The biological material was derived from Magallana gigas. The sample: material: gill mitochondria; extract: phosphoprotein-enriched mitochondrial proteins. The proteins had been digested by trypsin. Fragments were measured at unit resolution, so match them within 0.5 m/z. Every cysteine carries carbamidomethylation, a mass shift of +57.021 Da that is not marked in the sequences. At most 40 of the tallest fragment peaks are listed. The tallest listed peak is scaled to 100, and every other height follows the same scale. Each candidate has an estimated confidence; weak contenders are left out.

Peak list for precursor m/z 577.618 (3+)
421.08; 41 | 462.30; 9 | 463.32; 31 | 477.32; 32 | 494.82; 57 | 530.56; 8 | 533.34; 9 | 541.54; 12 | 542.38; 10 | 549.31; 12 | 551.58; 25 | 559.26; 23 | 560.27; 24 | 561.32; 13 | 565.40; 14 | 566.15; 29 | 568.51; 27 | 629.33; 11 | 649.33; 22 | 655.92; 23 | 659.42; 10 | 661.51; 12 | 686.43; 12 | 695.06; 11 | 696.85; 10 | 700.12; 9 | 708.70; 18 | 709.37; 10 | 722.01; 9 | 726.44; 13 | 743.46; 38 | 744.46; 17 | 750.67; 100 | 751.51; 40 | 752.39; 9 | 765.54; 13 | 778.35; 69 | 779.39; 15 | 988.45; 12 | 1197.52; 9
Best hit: NSLSNLNPIEDIMDR - 99%
Modified residues: none | Elemental formula: C71H119N21O27S | Calculated mass: 1729.8305 Da | Explained intensity: 42% | Bond coverage: 7 of 14 | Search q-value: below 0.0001 | Precursor neutral mass: 1729.832 Da | Residues the ladder does not order: N1-S2, L3-L6, P8-I9, M13-R15
Explained peaks: y_3 or b_8^2+ at 421.08, b_9^2+ at 477.32, y_8^2+ at 494.82, b_6 at 629.33, y_5 at 649.33, b_12^2+ at 655.92, b_7 at 743.46, b_7 M+1 at 744.46, y_13^2+ at 765.54, y_6 at 778.35, y_6 M+1 at 779.39, y_8 at 988.45, b_11 at 1197.52